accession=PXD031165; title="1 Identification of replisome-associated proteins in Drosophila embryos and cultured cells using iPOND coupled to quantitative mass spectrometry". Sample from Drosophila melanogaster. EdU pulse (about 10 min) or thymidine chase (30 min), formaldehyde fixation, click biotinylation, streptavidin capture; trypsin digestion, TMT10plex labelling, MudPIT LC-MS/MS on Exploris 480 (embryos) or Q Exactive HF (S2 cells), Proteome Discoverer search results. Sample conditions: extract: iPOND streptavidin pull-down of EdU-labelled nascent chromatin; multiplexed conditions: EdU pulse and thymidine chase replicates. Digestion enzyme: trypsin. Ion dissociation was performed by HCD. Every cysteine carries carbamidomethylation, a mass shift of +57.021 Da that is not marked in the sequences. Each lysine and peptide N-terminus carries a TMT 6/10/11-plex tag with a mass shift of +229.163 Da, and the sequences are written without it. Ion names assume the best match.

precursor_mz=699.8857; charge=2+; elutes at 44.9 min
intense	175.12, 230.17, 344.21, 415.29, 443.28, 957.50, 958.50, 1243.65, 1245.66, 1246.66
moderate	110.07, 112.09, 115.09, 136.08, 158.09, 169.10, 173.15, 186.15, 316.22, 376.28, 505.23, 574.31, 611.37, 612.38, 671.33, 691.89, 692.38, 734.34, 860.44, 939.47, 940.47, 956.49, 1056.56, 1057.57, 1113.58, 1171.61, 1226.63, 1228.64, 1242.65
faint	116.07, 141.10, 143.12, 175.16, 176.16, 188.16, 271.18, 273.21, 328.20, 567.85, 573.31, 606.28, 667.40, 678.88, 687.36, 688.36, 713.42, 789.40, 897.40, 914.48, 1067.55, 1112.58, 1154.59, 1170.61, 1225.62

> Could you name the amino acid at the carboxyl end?
R (arginine).

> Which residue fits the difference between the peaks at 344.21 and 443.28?
Between the peaks lies a gap of 99.07, matching valine (V), for which the residue mass is 99.07.

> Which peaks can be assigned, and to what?
- 112.09: immonium R-NH3
- 158.09: y1-NH3
- 175.12: y1
- 230.17: whole tag
- 271.18: y2-NH3
- 316.22: a1
- 328.20: y3-NH3
- 344.21: b1
- 415.29: a2
- 443.28: b2
- 573.31: y7
- 611.37: b4
- 687.36: y8
- 939.47: y11-NH3
- 956.49: y11

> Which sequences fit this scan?
NVPATNGGGGGLR
Estimated confidence: 0.99

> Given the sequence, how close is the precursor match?
The calculated value is m/z 699.8862, and the resulting error is -0.7 ppm.

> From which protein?
RE74585p (Dmel\CG9775, Q9VN39), residues 133 to 145.

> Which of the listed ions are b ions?
b1, b2 and b4.